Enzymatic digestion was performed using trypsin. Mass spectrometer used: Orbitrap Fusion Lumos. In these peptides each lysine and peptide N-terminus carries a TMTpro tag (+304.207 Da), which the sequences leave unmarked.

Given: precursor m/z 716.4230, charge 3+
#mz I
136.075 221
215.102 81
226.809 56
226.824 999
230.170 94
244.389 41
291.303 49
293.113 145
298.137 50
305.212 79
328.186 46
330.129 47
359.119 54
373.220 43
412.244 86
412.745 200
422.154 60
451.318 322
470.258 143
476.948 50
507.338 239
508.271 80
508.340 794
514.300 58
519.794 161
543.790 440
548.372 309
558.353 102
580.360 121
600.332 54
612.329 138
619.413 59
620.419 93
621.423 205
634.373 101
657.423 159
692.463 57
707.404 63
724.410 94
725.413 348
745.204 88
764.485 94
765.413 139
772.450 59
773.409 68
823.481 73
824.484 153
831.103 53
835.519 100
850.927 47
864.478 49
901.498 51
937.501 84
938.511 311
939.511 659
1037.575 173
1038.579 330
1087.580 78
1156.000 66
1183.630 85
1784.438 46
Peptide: GPVVDENALIAALQ(+0.98)K (prob. 90%)
Modifications: deamidation on Q14
Mass error: -1.1 ppm
Explained intensity: 12%
Cleavages seen: 8 of 14
Measured neutral mass: 2146.247 Da
Order not fixed by the main ion series: G1-V3, N7-I10, A12-L13
Explained peaks: 305.21 is intact tag; 451.32 is y1+; 558.35 is b3+; 580.36 is y2+; 657.42 is b4+; 764.49 is y4+; 772.45 is b5+; 835.52 is y5+; 901.50 is b6+